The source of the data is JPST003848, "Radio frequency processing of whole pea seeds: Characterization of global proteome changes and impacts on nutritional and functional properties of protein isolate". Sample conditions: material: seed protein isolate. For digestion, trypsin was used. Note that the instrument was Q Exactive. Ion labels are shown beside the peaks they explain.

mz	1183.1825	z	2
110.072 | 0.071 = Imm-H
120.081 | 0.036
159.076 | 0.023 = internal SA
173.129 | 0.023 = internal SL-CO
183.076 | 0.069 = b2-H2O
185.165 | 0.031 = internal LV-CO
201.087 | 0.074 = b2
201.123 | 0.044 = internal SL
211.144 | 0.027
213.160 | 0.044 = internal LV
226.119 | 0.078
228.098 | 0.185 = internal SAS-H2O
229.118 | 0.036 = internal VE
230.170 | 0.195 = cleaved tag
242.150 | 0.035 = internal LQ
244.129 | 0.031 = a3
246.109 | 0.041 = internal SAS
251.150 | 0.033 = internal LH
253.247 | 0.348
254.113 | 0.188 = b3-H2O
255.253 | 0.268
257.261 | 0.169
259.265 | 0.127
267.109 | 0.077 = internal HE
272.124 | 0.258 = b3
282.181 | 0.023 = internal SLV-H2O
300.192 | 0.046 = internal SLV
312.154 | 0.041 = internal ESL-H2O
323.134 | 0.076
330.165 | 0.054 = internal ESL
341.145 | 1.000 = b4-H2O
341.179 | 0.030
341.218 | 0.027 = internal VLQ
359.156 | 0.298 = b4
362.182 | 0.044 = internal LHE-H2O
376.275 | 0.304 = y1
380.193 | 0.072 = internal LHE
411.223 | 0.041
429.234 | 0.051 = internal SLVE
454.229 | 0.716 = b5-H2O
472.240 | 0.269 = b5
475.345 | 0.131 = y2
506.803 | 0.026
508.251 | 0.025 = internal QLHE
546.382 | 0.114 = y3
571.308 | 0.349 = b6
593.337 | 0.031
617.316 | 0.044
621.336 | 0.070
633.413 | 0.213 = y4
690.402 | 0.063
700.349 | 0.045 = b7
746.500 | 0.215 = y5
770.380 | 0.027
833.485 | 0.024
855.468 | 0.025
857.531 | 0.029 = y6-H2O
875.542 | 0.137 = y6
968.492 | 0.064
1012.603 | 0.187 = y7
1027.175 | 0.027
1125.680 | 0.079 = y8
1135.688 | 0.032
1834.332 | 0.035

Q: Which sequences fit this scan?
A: [Acetyl]-ASASLVESLVLQLHEISAVK[TMT6plex] (very strong, 99%)

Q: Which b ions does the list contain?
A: b2, b3, b4, b5, b6 and b7.

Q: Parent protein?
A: Uridine 5'-monophosphate synthase (KIW84_056101, A0A9D4WYE7, Pisum sativum), residues 2 to 21.